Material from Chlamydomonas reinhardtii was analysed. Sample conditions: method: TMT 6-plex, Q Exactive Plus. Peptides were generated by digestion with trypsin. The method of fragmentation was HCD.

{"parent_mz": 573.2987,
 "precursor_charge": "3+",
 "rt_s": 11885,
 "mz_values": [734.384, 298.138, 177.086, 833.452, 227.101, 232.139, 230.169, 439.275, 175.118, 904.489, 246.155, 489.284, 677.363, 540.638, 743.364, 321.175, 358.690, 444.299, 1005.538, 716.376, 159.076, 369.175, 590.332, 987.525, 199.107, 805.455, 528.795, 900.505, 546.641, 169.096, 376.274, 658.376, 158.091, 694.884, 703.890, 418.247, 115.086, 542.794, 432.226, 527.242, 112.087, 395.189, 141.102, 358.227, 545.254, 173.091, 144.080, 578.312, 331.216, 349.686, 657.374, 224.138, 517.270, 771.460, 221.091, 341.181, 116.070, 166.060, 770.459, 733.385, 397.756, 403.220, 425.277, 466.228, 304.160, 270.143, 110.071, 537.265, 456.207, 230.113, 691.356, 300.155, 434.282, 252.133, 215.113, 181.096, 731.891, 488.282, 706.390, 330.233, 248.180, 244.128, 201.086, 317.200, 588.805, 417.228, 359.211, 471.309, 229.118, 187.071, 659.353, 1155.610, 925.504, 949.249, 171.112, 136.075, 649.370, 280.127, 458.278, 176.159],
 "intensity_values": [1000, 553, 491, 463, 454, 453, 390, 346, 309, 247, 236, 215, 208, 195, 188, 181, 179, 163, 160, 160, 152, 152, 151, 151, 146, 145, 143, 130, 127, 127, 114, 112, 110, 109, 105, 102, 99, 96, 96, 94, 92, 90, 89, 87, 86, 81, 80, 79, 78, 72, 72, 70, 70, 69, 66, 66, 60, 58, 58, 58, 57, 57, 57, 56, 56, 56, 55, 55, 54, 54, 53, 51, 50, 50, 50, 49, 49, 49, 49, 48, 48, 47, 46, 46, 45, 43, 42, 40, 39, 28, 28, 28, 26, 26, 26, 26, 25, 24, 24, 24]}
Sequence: [+229.1629]-STATSGVATPAPEAASA
Confidence: confident, 99%
Calculated mass: 1716.8733 Da
Mass error: +0.6 ppm
Matched intensity: 46%
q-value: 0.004
From protein: serine--tRNA ligase (CHLRE_03g189400v5, A8IRT6)
Position in protein: 456-472
Organism: Chlamydomonas reinhardtii
Precursor neutral mass: 1716.874 Da
Fragment annotation: 177.09 (y2), 545.25 (y6), 317.20 (b1), 418.25 (b2), 489.28 (b3), 590.33 (b4), 677.36 (b5), 734.38 (b6), 833.45 (b7), 904.49 (b8), 1005.54 (b9), 159.08 (y2-H2O), 230.11 (y3-H2O), 527.24 (y6-H2O), 659.35 (b5-H2O), 716.38 (b6-H2O), 987.53 (b9-H2O), 1155.61 (b11-H2O), 649.37 (a5), 706.39 (a6), 805.46 (a7), 244.13 (int SGV), 252.13 (int ATP-H2O), 270.14 (int ATP), 280.13 (int APE-H2O), 298.14 (int APE), 341.18 (int ATPA), 369.18 (int APEA), 395.19 (int PAPE), 456.21 (int PEAAS), 466.23 (int PAPEA), 537.27 (int PAPEAA), 230.17 (tag ion)